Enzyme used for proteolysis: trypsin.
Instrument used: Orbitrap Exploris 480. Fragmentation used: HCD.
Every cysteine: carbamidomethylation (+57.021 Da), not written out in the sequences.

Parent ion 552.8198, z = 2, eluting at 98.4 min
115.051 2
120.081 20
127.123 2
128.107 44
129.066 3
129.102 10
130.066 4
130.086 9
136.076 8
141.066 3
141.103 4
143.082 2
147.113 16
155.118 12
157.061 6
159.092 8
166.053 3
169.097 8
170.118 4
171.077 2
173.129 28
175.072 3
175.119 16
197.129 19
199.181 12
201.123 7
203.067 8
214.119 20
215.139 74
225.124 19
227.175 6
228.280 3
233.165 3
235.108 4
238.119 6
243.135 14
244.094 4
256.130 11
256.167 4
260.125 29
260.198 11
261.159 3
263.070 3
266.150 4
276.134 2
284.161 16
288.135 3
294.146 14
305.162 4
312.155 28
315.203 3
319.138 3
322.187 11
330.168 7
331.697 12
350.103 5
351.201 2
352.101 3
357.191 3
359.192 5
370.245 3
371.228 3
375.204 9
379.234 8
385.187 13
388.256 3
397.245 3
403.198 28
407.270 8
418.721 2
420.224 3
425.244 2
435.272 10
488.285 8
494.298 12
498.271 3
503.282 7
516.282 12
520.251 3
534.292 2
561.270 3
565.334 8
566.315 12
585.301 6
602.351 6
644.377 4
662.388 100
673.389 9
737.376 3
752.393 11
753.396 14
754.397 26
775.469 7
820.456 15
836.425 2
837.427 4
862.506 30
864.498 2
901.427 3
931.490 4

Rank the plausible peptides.
ELSLPASFIK
P(correct): 0.99

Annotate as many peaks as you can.
* 120.08 = imm(F)
* 129.10 = y(1)-H2O+
* 130.09 = y(1)-NH3+
* 147.11 = y(1)+
* 215.14 = a(2)+
* 225.12 = b(2)-H2O+
* 238.12 = int. PAS-H2O
* 243.14 = b(2)+
* 256.13 = int. PAS
* 260.20 = y(2)+
* 312.16 = b(3)-H2O+
* 330.17 = b(3)+
* 331.70 = y(6)++
* 379.23 = y(7)-H2O++
* 403.20 = int. PASF
* 407.27 = y(3)+
* 425.24 = b(4)-H2O+
* 494.30 = y(4)+
* 516.28 = int. PASFI
* 565.33 = y(5)+
* 644.38 = y(6)-H2O+
* 662.39 = y(6)+
* 775.47 = y(7)+
* 862.51 = y(8)+
Looks chimeric with: SDM[Oxidation]WMIFR [z=2] - y(1)+ 175.12, b(2)+ 203.07, y(2)+ 322.19, b(3)+ 350.10, y(3)+ 435.27, y(4)+ 566.32, y(5)+ 752.39